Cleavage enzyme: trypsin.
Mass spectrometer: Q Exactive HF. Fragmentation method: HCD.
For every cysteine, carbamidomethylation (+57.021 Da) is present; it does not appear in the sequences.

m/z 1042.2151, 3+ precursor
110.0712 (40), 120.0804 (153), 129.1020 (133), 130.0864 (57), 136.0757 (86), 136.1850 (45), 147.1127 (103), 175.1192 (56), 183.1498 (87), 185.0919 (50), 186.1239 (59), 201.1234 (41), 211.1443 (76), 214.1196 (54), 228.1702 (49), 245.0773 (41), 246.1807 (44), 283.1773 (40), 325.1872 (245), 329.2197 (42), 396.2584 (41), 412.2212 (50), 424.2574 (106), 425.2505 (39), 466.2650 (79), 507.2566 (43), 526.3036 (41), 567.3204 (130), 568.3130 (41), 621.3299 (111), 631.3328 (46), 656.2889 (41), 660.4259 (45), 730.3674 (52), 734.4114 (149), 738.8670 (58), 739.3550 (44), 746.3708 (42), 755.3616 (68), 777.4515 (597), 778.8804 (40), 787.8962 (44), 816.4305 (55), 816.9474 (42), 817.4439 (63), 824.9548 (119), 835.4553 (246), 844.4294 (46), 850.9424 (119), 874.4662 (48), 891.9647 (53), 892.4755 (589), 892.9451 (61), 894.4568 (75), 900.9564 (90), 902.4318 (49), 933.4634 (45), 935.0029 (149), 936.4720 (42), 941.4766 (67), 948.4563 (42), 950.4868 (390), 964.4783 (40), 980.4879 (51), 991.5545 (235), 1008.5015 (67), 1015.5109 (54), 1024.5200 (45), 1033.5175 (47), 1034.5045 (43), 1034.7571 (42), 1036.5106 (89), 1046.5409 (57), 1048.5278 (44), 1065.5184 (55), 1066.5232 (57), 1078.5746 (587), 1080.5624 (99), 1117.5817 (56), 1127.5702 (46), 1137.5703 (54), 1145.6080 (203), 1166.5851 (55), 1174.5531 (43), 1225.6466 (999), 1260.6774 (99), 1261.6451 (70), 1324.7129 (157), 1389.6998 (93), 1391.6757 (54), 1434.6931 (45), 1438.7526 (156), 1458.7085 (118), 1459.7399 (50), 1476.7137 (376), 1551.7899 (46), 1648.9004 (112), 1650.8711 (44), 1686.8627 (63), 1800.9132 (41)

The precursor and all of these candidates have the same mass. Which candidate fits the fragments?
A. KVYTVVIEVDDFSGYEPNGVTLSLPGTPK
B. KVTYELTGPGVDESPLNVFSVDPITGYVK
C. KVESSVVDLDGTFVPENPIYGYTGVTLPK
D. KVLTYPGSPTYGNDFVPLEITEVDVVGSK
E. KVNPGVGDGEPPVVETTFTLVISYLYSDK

Pick B, KVTYELTGPGVDESPLNVFSVDPITGYVK. Ion matches (b and y): 4 for A, 27 for B, 5 for C, 2 for D and 3 for E.

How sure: 0.90
Identified fragments: 120.0804 is F immonium, 129.1020 is y1-18, 130.0864 is y1-17, 136.0757 is Y immonium, 147.1127 is y1, 185.0919 is SP internal, 186.1239 is NV-28 internal, 201.1234 is VT internal, 211.1443 is b2-17, 214.1196 is NV internal, 228.1702 is b2, 245.0773 is DE internal, 246.1807 is y2, 325.1872 is PLN internal, 329.2197 is b3, 412.2212 is SPLN internal, 424.2574 is PLNV internal, 466.2650 is y4, 567.3204 is y5, 621.3299 is b5, 734.4114 is b6, 738.8670 is b14^2, 777.4515 is y7, 778.8804 is b15-17^2, 816.4305 is y15-17^2, 817.4439 is b7-18, 824.9548 is y15^2, 835.4553 is b7, 874.4662 is b8-18, 891.9647 is b17-18^2, 892.4755 is b8, 900.9564 is b17^2, 941.4766 is b18-18^2, 950.4868 is b18^2, 991.5545 is y9, 1015.5109 is b19-17^2, 1046.5409 is b10, 1078.5746 is y10, 1145.6080 is b11, 1225.6466 is y11, 1324.7129 is y12, 1389.6998 is b13, 1438.7526 is y13, 1458.7085 is b14-18, 1476.7137 is b14, 1648.9004 is y15, 1686.8627 is b16, 1800.9132 is b17